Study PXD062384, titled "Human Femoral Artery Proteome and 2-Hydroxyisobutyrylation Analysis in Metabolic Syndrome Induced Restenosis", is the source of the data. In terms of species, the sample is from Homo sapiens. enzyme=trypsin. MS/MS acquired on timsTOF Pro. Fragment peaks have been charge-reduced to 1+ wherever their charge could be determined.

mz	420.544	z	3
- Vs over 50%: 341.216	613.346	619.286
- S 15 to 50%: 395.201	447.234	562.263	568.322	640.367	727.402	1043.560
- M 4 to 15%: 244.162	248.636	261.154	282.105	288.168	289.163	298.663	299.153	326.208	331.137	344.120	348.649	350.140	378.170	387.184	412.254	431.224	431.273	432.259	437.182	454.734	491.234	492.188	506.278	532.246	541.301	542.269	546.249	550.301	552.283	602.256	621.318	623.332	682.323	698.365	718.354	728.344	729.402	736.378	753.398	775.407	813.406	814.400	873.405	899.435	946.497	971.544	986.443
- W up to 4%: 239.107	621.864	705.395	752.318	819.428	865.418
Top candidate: HKEFVGN[+0.9840]WNK 0.98
Mods: deamidation on N7 | Molecular formula: C58H82N16O16 | Theoretical neutral mass: 1258.6095 Da | Intensity explained: 31% | Cleavages seen: 6 of 9 | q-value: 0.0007 | Order not fixed by the main ion series: H1-E3, N9-K10
Peak annotations:
ion	m/z
y(2)	261.154
b(3)-NH3	378.170
b(3)	395.201
y(3)	447.234
b(8)-H2O²⁺	491.234
b(4)	542.269
y(4)	562.263
y(5)-NH3	602.256
y(5)	619.286
b(5)-H2O	623.332
b(6)	698.365
y(6)	718.354
y(7)	865.418